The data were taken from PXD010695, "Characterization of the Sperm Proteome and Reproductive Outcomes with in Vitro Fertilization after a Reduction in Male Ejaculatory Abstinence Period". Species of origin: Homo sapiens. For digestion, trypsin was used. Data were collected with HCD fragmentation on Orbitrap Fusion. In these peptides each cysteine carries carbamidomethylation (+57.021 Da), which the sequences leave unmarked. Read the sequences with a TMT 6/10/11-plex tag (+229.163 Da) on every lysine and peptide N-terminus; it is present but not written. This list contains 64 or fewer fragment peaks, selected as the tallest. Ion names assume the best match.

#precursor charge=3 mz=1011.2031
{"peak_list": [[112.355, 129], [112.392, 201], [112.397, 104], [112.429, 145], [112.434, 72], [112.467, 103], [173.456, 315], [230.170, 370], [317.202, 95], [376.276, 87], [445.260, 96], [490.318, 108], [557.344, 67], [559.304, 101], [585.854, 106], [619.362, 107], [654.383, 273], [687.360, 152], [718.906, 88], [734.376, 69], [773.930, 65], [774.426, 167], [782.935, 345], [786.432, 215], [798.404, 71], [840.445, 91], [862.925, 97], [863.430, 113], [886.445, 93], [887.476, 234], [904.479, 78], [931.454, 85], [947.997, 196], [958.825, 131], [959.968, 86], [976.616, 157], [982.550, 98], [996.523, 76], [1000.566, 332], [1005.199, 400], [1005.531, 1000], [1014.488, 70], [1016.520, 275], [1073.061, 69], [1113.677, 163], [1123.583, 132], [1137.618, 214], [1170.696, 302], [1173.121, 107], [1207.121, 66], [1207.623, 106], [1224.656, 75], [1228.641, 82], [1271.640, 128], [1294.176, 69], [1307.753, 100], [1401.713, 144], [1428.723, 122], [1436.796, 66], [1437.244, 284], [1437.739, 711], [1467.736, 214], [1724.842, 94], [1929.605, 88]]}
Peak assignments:
376.276  y1
490.318  y2
619.362  y3
976.616  y4
1113.677  y5
557.344  y5²⁺
1170.696  y6
585.854  y6²⁺
1307.753  y7
654.383  y7²⁺
1436.796  y8
718.906  y8²⁺
782.935  y9²⁺
840.445  y10²⁺
904.479  y11²⁺
947.997  y12²⁺
1016.520  y13²⁺
1073.061  y14²⁺
1123.583  y15²⁺
1173.121  y16²⁺
1294.176  y18²⁺
317.202  b1
445.260  b2
559.304  b3
687.360  b4
786.432  b5
887.476  b6
1000.566  b7
1137.618  b8
1224.656  b9
1467.736  b11
734.376  b11²⁺
798.404  b12²⁺
1724.842  b13
862.925  b13²⁺
931.454  b14²⁺
959.968  b15²⁺
1207.121  b17²⁺
1271.640  b18²⁺
773.930  y9-H2O²⁺
774.426  y9-NH3²⁺
1228.641  y17-NH3²⁺
982.550  b7-H2O
1207.623  b9-NH3
1005.199  precursor-H2O³⁺
1005.531  precursor-NH3³⁺
230.170  cleaved tag
863.430  b13²⁺+i
Possible identities: {"SQNQVTIHSQDQEHGHKENK": 0.99}
Mods: only the fixed ones | Molecular formula: C119[13C]12H210N37[15N]3O42 | Monoisotopic mass: 3030.5840 Da | Error: +1.1 ppm | Cleavages seen: 19 of 19 | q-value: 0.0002 | Protein match: Semenogelin-2 (SEMG2, Q02383) | Location: 326-345 | Measured neutral mass: 3030.587 Da | Order not fixed by the main ion series: none